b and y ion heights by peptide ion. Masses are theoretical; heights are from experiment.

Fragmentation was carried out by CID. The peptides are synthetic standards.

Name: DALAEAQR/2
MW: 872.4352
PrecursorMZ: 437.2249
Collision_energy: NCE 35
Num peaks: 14
175.119 6 y1
187.071 22 b2
300.155 48 b3
303.178 8 y2
344.193 48 y6++
371.193 34 b4
374.215 22 y3
379.711 6 y7++
500.235 14 b5
503.257 54 y4
571.272 6 b6
574.294 100 y5
687.378 24 y6
699.331 4 b7

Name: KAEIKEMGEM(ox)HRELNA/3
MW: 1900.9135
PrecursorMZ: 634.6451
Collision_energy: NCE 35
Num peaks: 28
204.098 2 y2
329.182 2 b3
370.196 2 y6++
442.266 3 b4
443.714 8 y7++
444.236 1 b8++
446.225 1 y4
508.235 2 y8++
508.758 2 b9++
536.746 4 y9++
570.361 6 b5
582.275 2 b10++
602.326 25 y5
650.805 2 b11++
666.787 4 y11++
699.404 4 b6
728.855 6 b12++
730.835 13 y12++
739.385 9 y6
787.377 20 y13++
793.377 6 b13++
830.444 2 b7
849.919 17 b14++
851.898 34 y14++
886.420 6 y7
887.466 100 b8
1016.508 4 b9
1072.484 1 y9

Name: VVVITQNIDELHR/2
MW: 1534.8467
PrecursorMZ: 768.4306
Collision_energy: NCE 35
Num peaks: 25
298.213 16 b3
312.178 11 y2
411.297 6 b4
425.262 14 y3
448.733 1 y7++
512.344 7 b5
554.305 33 y4
563.286 18 y9++
619.828 35 y10++
640.403 5 b6
669.331 100 y5
681.375 1 b12++
718.896 7 y12++
754.446 7 b7
782.416 17 y6
867.530 11 b8
896.458 43 y7
982.557 9 b9
1024.517 30 y8
1111.599 6 b10
1125.565 75 y9
1224.683 6 b11
1238.649 18 y10
1337.717 6 y11
1361.742 17 b12

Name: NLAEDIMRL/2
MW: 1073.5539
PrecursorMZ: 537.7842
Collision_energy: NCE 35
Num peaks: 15
228.134 12 b2
288.203 5 y2
299.171 7 b3
419.243 5 y3
424.221 8 y7++
428.214 5 b4
472.237 100 b8++
480.763 12 y8++
532.328 3 y4
647.354 6 y5
656.325 3 b6
776.397 15 y6
787.365 5 b7
847.434 27 y7
943.467 10 b8

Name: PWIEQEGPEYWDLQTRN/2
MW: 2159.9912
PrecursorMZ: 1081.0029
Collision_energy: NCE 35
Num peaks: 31
390.210 9 y3
397.223 12 b3
518.268 17 y4
526.266 20 b4
631.352 38 y5
654.325 17 b5
746.379 51 y6
783.367 43 b6
818.374 2 y13++
840.389 17 b7
882.895 3 y14++
932.458 53 y7
937.441 4 b8
939.437 7 y15++
1014.976 85 b16++
1032.477 9 y16++
1066.484 7 b9
1095.522 27 y8
1224.564 3 y9
1229.547 23 b10
1321.617 55 y10
1378.639 100 y11
1415.627 18 b11
1507.681 32 y12
1530.654 25 b12
1635.740 14 y13
1643.738 11 b13
1764.782 19 y14
1771.796 8 b14
1872.844 2 b15
1877.866 10 y15

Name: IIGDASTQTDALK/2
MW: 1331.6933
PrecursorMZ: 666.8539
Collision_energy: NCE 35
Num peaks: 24
227.175 11 b2
260.197 2 y2
284.197 2 b3
331.234 3 y3
399.224 6 b4
446.261 5 y4
470.261 8 b5
547.309 15 y5
553.770 8 y11++
557.293 2 b6
610.312 19 y12++
658.341 13 b7
675.367 5 y6
776.415 17 y7
786.399 14 b8
863.447 39 y8
887.447 2 b9
934.484 21 y9
1002.474 3 b10
1049.511 7 y10
1073.511 2 b11
1106.532 100 y11
1186.595 4 b12
1219.616 2 y12

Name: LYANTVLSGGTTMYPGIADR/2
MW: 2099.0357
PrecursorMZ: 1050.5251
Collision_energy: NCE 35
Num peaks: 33
361.183 6 y3
462.235 1 b4
474.267 2 y4
531.289 6 y5
591.285 1 y11++
628.341 100 y6
662.351 8 b6
663.311 3 y13++
769.388 1 y15++
775.435 4 b7
791.405 73 y7
862.467 4 b8
876.933 2 y17++
912.451 2 y18++
919.488 4 b9
922.445 18 y8
976.510 6 b10
993.983 5 y19++
1023.493 22 y9
1077.557 5 b11
1124.541 12 y10
1178.605 5 b12
1181.562 15 y11
1238.583 36 y12
1309.646 15 b13
1325.615 41 y13
1438.699 40 y14
1472.709 30 b14
1537.768 7 y15
1638.816 1 y16
1739.867 10 b17
1810.904 1 b18
1925.931 4 b19

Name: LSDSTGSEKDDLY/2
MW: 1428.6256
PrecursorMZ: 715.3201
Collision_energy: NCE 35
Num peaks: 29
295.165 4 y2
316.150 3 b3
403.182 4 b4
410.192 1 y3
435.198 1 y7++
453.214 2 b9++
463.709 1 y8++
504.230 4 b5
510.728 2 b10++
514.233 2 y9++
525.219 100 y4
557.749 5 y10++
561.251 3 b6
568.241 26 b11++
624.783 60 b12++
648.284 35 b7
653.314 11 y5
658.778 17 y12++
777.326 4 b8
782.357 6 y6
869.389 10 y7
905.421 5 b9
926.410 20 y8
1020.448 3 b10
1027.458 9 y9
1114.490 6 y10
1135.475 26 b11
1229.517 7 y11
1248.559 23 b12

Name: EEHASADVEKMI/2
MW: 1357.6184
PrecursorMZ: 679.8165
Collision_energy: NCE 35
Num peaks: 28
259.092 3 b2
263.142 10 y2
313.132 33 b6++
367.691 79 y6++
391.237 8 y3
396.151 5 b3
403.210 8 y7++
420.180 10 b8++
446.726 5 y8++
467.188 8 b4
482.244 8 y9++
520.280 26 y4
548.749 49 b10++
550.774 33 y10++
554.221 8 b5
614.269 100 b11++
615.295 72 y11++
619.348 13 y5
625.258 5 b6
734.375 3 y6
740.285 15 b7
805.412 3 y7
839.353 10 b8
892.444 15 y8
963.482 5 y9
968.396 21 b9
1096.491 18 b10
1227.531 5 b11

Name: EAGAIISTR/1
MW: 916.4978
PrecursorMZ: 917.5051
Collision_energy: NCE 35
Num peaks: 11
276.167 1 y2
329.146 6 b4
363.199 4 y3
442.230 14 b5
476.283 4 y4
555.314 7 b6
589.367 3 y5
642.346 2 b7
660.404 4 y6
717.425 10 y7
788.462 100 y8

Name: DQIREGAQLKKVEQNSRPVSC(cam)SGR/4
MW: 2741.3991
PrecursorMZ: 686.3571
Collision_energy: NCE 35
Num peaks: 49
244.093 2 b2
357.177 2 b3
381.682 1 y7++
385.693 1 b7++
449.723 2 b8++
459.732 2 y8++
503.248 4 y9++
513.278 3 b4
535.271 14 y14+++
541.965 2 b14+++
560.270 4 y10++
566.235 4 y5
570.312 2 b10++
577.969 13 y15+++
579.980 2 b15+++
608.990 3 b16+++
615.664 8 y16+++
624.299 24 y11++
634.359 27 b11++
642.321 6 b5
658.350 86 y17+++
661.024 17 b17+++
665.304 14 y6
688.820 2 y12++
693.375 1 b18+++
699.342 2 b6
701.036 4 y19+++
726.398 2 b19+++
738.355 75 y13++
744.050 6 y20+++
748.415 9 b13++
755.408 2 b20+++
762.356 16 y7
770.379 7 b7
796.084 3 y21+++
802.402 100 y14++
808.752 2 b21+++
812.444 2 b14++
833.778 5 y22+++
837.763 3 b22+++
856.770 7 b23+++
866.450 26 y15++
869.466 3 b15++
876.465 2 y23+++
898.438 19 b8
912.982 1 b16++
922.992 4 y16++
1011.522 23 b9
1139.617 8 b10

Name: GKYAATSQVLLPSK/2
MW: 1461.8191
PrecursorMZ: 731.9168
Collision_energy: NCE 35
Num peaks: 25
234.145 3 y2
331.198 63 y3
349.187 5 b3
392.750 1 y7++
420.224 9 b4
444.282 33 y4
491.261 11 b5
557.366 10 y5
592.309 7 b6
639.359 2 y12++
656.434 7 y6
679.341 7 b7
703.406 2 y13++
784.493 7 y7
807.400 4 b8
871.525 21 y8
906.468 10 b9
972.572 33 y9
1019.552 41 b10
1043.609 27 y10
1114.647 32 y11
1132.636 100 b11
1229.689 1 b12
1277.710 24 y12
1316.721 2 b13

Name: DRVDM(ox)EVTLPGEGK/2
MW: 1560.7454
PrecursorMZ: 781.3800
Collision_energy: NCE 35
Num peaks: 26
272.135 1 b2
333.177 2 y3
371.204 4 b3
390.198 5 y4
481.716 1 b8++
486.231 24 b4
487.251 100 y5
538.258 2 b9++
600.335 12 y6
633.266 2 b5
679.816 1 b12++
701.383 13 y7
708.327 3 b13++
723.867 37 y13++
762.309 8 b6
800.451 5 y8
861.377 12 b7
929.494 3 y9
962.425 15 b8
1075.509 100 b9
1076.529 50 y10
1172.562 2 b10
1191.556 1 y11
1229.583 3 b11
1358.626 18 b12
1415.647 4 b13